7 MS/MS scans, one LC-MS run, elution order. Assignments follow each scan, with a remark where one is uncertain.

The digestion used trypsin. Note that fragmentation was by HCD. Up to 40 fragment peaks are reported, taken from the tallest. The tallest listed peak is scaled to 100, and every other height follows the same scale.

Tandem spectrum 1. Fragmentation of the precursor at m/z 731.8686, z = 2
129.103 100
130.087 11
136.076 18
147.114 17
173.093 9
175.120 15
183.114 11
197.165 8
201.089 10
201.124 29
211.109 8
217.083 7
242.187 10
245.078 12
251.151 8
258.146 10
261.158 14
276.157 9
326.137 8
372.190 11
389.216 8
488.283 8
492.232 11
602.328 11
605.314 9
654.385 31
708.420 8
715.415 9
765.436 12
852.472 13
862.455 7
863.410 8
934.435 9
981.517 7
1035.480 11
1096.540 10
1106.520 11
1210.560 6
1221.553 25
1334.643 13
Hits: {"KLDATAEELSEEK": "99%"}
Monoisotopic mass: 1461.7199 Da | Precursor mass error: +1.9 ppm | Explained intensity: 46% | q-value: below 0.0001
Annotation: y1-H2O = 129.10 | y1-NH3 = 130.09 | y1 = 147.11 | b2 = 242.19 | y2-H2O = 258.15 | y2 = 276.16 | y4 = 492.23 | y5 = 605.31 | y7 = 863.41 | y8 = 934.44 | y9 = 1035.48 | y10 = 1106.52 | y11 = 1221.55 | y12 = 1334.64
Apparently also in the isolation window: AEYDESGPSIVHR, 2+, precursor 730.34. Ions: y1 = 175.12 | b2 = 201.09 | y6 = 708.42 | y7 = 765.44 | y8 = 852.47 | y9 = 981.52 | y10 = 1096.54

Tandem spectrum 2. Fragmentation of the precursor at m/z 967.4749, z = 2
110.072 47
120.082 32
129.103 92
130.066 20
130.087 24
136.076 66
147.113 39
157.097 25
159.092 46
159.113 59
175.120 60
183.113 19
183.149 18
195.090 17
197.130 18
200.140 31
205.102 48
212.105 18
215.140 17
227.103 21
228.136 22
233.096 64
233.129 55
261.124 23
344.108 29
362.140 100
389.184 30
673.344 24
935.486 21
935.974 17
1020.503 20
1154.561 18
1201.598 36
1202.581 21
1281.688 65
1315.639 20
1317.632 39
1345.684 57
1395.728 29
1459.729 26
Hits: {"TMEINPENAIM(+15.99)EELRK": "90%"}
Monoisotopic mass: 1932.9285 Da | Precursor mass error: +3.5 ppm | Explained intensity: 40% | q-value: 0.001
Annotation: y1-H2O = 129.10 | y1-NH3 = 130.09 | y1 = 147.11 | a2 = 205.10 | b2 = 233.10 | b3 = 362.14 | y11^2 = 673.34 | y11-CH4SO = 1281.69 | y11 = 1345.68 | y12-CH4SO = 1395.73 | y12 = 1459.73

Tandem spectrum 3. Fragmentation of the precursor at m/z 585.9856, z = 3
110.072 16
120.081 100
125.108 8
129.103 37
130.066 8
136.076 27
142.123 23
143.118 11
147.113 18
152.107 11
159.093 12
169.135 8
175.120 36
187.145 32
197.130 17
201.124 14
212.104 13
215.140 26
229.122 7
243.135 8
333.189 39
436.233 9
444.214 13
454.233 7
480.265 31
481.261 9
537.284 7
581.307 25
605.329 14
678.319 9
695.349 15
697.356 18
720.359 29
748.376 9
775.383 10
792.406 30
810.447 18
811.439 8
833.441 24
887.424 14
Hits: {"DLKPENLLLDSSGNLK": "90%"}
Monoisotopic mass: 1754.9414 Da | Precursor mass error: -3.7 ppm | Explained intensity: 23% | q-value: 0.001
Annotation: y1-H2O = 129.10 | y1 = 147.11 | a2 = 201.12 | b2 = 229.12 | y6 = 605.33 | b6 = 697.36 | y7 = 720.36 | b7 = 810.45 | y8 = 833.44

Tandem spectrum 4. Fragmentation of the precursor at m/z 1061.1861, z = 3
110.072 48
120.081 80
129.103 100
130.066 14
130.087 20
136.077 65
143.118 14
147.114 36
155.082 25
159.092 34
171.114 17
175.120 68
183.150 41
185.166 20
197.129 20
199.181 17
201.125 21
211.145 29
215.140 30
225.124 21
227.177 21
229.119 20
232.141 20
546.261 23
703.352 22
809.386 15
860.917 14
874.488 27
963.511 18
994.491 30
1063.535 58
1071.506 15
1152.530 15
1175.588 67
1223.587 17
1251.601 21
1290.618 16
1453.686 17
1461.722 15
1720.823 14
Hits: {"QLRPYM(+15.99)ESMVPLPGIYDPDFIAANQGSR": "45%", "QLRPYMESM(+15.99)VPLPGIYDPDFIAANQGSR": "45%"}
The site of the modification is ambiguous.
Annotation under the best match: imm(F) = 120.08 | imm(Y) = 136.08 | y1 = 175.12 | b2-NH3 = 225.12 | internal-PGIYD = 546.26 | y7 = 703.35 | y16^2 = 860.92 | y9 = 963.51 | b9 = 1152.53 | y11 = 1175.59 | b10 = 1251.60 | y12 = 1290.62 | y13 = 1453.69 | b12 = 1461.72 | y16 = 1720.82

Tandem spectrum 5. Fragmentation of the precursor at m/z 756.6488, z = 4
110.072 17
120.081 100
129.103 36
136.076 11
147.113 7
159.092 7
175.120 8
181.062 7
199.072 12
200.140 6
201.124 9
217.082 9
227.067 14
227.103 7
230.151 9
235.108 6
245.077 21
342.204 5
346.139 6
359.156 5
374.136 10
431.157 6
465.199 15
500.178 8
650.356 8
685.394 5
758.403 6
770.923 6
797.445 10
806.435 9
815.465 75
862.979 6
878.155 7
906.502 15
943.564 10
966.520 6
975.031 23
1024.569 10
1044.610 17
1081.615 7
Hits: {"DDFGSIDILVHSLANGPEVTKPLLETSR": "90%"}
Monoisotopic mass: 3022.5611 Da | Precursor mass error: +1.6 ppm | Explained intensity: 61% | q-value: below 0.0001
Annotation: imm(H) = 110.07 | imm(F) = 120.08 | y1 = 175.12 | internal-SI = 201.12 | internal-PE = 227.10 | internal-TK = 230.15 | internal-IDI = 342.20 | y18^3 = 650.36 | y12^2 = 685.39 | y14^2 = 770.92 | y15^2 = 806.44 | y7 = 815.47 | y16^2 = 862.98 | y17^2 = 906.50 | y8 = 943.56 | y18-NH3^2 = 966.52 | y18^2 = 975.03 | y19^2 = 1024.57 | y9 = 1044.61

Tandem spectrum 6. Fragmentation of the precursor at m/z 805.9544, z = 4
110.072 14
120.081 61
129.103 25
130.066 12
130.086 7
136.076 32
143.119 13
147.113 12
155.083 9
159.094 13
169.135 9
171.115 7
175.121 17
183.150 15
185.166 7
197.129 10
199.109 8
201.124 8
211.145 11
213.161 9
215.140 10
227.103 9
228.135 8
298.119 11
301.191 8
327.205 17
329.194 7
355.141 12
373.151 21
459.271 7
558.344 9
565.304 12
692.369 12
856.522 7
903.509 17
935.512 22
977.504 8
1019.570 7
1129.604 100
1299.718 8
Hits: {"VVQIIGPVLDVAFPPGKM(+15.99)PNIYNALVVQGR": "60%"}
Annotation: imm(F) = 120.08 | imm(Y) = 136.08 | y1 = 175.12 | b3 = 327.21 | y4 = 459.27 | y5 = 558.34 | y17-CH4SO^2 = 903.51 | y17^2 = 935.51 | y9 = 1019.57

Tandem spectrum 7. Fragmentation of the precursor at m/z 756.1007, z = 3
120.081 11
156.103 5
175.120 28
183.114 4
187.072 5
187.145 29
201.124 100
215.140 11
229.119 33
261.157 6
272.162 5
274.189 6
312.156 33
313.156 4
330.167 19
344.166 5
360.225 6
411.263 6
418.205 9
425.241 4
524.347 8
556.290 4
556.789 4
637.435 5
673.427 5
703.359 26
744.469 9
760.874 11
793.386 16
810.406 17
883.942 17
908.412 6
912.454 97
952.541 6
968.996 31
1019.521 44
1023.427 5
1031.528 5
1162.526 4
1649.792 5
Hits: {"SPLLIIAEDVTGEALATLVVNK": "85%"}
Monoisotopic mass: 2265.2832 Da | Precursor mass error: -1.3 ppm | Explained intensity: 8% | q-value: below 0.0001
Annotation: y2 = 261.16 | y3 = 360.23 | b4 = 411.26 | b5 = 524.35 | b6 = 637.44 | y6 = 673.43 | y7 = 744.47 | b9 = 952.54
Apparently also in the isolation window: DITLGFVDLLRDDFVEQDR, 3+, precursor 756.06. Ions: y1 = 175.12 | b2 = 229.12 | b3 = 330.17 | y3 = 418.21 | y6 = 793.39 | y7 = 908.41